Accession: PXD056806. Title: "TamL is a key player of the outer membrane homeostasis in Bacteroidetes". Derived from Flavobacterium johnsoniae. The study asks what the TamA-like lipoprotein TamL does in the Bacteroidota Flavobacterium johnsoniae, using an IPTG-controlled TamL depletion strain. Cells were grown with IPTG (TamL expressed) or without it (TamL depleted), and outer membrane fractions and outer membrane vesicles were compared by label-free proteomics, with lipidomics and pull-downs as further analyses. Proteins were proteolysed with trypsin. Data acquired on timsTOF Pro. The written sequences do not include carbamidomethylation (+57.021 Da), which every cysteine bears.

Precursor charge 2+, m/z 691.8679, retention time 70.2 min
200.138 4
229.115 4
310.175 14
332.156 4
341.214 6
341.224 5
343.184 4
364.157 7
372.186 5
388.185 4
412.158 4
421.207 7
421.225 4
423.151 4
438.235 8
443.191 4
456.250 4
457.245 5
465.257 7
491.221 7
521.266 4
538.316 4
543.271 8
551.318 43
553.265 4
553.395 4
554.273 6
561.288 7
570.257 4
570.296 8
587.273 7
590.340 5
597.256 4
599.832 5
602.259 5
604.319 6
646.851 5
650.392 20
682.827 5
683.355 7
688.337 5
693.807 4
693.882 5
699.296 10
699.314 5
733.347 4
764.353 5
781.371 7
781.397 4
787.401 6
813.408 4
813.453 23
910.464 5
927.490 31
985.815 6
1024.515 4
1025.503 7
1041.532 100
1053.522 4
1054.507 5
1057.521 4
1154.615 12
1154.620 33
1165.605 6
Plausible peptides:
  DLINNYVLQYK	firm
PTMs: none
Precursor mass error: -2.1 ppm
Taxon: Flavobacterium johnsoniae
Termini: one end was not made by the enzyme
Residues whose order the peaks leave open: D1-L2, Y10-K11
Peak assignments:
mz,ion
310.175,y2
438.235,y3
551.318,y4
650.392,y5
813.453,y6
927.490,y7
1041.532,y8
521.266,y8(2+)
1154.620,y9
229.115,b2
456.250,b4
570.296,b5
733.347,b6
421.207,y3-17
910.464,y7-17
1024.515,y8-17
553.265,b5-17
683.355,prec-17(2+)
491.221,internal NNYV